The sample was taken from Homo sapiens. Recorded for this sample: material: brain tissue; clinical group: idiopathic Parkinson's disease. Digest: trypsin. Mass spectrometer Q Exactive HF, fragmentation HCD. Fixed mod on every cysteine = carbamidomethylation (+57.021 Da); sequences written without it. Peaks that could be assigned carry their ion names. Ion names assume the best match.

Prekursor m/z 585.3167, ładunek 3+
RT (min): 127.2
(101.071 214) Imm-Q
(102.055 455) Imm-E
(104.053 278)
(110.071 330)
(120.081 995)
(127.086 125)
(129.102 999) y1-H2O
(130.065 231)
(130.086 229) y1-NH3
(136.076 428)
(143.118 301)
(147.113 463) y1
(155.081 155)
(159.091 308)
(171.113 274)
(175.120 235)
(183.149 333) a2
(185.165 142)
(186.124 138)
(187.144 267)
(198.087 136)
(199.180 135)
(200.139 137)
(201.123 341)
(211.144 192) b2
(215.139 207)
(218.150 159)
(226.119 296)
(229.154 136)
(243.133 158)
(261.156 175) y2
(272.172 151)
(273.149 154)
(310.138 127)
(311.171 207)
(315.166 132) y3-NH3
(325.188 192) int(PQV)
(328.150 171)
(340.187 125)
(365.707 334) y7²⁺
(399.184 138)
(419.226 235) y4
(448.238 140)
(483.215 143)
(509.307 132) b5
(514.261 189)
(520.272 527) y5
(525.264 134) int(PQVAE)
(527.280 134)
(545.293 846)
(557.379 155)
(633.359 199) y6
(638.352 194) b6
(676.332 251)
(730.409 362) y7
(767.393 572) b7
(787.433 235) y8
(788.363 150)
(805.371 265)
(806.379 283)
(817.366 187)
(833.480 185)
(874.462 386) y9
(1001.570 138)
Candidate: LPQVAEEISGPLTSANK, probability 0.99
PTMs: none; Chemical formula: C76H128N20O27; Monoisotopic mass: 1752.9258 Da; Precursor mass error: +1.4 ppm; Intensity explained: 40%; Backbone bonds with an ion: 12 of 16; Neutral mass: 1752.928 Da; Residues the ladder does not order: L1-P2, Q3-A5, S14-A15
Probable second peptide in the scan: EQKDWFIEMPTEAK, charge 3, m/z 584.62; its peaks: 218.150 = y2; 448.238 = y4; 545.293 = y5; 676.332 = y6; 805.371 = y7